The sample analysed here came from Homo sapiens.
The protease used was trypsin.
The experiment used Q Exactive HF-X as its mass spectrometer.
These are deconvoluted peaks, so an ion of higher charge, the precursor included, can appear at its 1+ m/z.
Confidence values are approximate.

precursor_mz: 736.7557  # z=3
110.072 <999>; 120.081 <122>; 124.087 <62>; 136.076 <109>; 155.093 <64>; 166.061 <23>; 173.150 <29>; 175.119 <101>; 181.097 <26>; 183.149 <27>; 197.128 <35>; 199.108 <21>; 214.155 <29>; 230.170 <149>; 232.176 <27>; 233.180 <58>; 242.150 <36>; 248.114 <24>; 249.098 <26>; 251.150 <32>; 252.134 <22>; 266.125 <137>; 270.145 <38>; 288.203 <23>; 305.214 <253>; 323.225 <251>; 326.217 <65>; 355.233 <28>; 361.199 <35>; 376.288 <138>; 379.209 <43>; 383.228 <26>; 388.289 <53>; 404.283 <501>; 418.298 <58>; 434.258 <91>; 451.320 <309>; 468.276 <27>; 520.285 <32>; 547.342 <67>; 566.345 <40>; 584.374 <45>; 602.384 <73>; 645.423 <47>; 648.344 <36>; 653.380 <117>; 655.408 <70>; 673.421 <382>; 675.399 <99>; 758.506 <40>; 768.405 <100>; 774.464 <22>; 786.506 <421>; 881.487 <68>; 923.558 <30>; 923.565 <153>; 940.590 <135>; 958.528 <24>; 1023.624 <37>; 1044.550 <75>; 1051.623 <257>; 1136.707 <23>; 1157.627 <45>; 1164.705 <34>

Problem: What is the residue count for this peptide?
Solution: Peptide length = 14 residues.

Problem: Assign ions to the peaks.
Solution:
451.320 → y1 +K[TMTpro]
566.345 → y2 +N[Deamidated]
653.380 → y3 +S
768.405 → y4 +D
881.487 → y5 +L
1044.550 → y6 +Y
404.283 → b1 +[TMTpro]-V
602.384 → b3 +PT
673.421 → b4 +A
786.506 → b5 +I
923.565 → b6 +H
1051.623 → b7 +Q
1164.705 → b8 +L
584.374 → b3-H2O
655.408 → b4-H2O
376.288 → a1
645.423 → a4
758.506 → a5
1023.624 → a7
1136.707 → a8
181.097 → PT-H2O internal
199.108 → PT internal
214.155 → QL-CO internal
242.150 → QL internal
251.150 → IH internal
252.134 → PTA-H2O internal
266.125 → HQ internal
270.145 → PTA internal
379.209 → IHQ internal
383.228 → PTAI internal
520.285 → PTAIH internal
648.344 → PTAIHQ internal
110.072 → imm. H
136.076 → imm. Y
305.214 → tag ion

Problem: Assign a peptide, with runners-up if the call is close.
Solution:
1. [TMTpro]-VPTAIHQLYLDSN[Deamidated]K[TMTpro]: 99%

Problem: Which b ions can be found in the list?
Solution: b1, b3, b4, b5, b6, b7 and b8.